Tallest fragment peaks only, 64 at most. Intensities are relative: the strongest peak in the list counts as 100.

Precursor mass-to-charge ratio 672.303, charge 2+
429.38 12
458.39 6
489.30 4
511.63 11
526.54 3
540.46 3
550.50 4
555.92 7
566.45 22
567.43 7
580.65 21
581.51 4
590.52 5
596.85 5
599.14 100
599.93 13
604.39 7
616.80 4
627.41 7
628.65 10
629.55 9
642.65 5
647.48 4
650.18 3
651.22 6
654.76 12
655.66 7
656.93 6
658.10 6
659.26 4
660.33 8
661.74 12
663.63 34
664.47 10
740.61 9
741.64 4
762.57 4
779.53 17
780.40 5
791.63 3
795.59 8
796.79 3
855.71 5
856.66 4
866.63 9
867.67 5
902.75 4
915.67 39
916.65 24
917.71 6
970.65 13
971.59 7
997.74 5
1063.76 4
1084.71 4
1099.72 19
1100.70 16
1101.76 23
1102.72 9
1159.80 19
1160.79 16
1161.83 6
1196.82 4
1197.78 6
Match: FPEDDLSYTEK, probability 99%
PTMs: none
Matched intensity: 35%
Backbone bonds with an ion: 8 of 10
Observed mass: 1342.591 Da
Residues whose order the peaks leave open: Y8-E10
Labelled peaks: b4 = 489.30 | y4 = 540.46 | y10^2 = 599.14 | b5 = 604.39 | y5 = 627.41 | p-H2O^2 = 663.63 | y6 = 740.61 | y6 iso1 = 741.64 | y7 = 855.71 | y8 = 970.65 | y8 iso1 = 971.59 | y9 = 1099.72 | y9 iso1 = 1100.70 | y10 = 1196.82 | b10 = 1197.78

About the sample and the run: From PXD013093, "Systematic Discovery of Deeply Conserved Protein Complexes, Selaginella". Derived from Selaginella moellendorffii. Digestion protease: trypsin. Instrument: Orbitrap Fusion Lumos. Fragment m/z values are accurate only to about 0.5.